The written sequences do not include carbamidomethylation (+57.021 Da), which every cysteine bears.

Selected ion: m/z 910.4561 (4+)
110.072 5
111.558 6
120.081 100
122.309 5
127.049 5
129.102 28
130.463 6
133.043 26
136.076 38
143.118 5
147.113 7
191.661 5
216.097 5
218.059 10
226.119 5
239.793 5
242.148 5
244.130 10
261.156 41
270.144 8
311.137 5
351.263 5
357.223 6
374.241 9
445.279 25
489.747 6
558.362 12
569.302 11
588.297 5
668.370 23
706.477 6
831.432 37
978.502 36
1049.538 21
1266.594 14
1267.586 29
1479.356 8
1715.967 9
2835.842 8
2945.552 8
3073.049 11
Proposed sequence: TVRPDVYFACGISGAIQHLAGM[Oxidation]EESDFIIAINK [90%]
Modified residues: oxidation on M22 | Chemical formula: C161H252N42O50S2 | Error: +1.2 ppm | Intensity explained: 77% | Bond coverage: 12 of 32 | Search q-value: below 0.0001 | Protein: Electron transfer flavoprotein subunit alpha (etfA, A0A0B7GWC8) | Location: 267-299 | Precursor neutral mass: 3637.795 Da
Annotated peaks: y1 at 147.113, y2 at 261.156, y3 at 374.241, y4 at 445.279, y5 at 558.362, b3 at 357.223, b5 at 569.302, b6 at 668.370, b7 at 831.432, b8 at 978.502, b8^2 at 489.747, b9 at 1049.538, b11 at 1266.594, y1-H2O at 129.102, y2-NH3 at 244.130, int SGA at 216.097, int CG at 218.059, int IQ at 242.148, int YF at 311.137, Imm-H at 110.072, Imm-F at 120.081, Imm-C(cam) at 133.043, Imm-Y at 136.076

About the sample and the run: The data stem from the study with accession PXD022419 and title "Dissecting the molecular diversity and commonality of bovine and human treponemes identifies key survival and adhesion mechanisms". The sample: material: cell pellet. Protease: trypsin. Spectra from Q Exactive.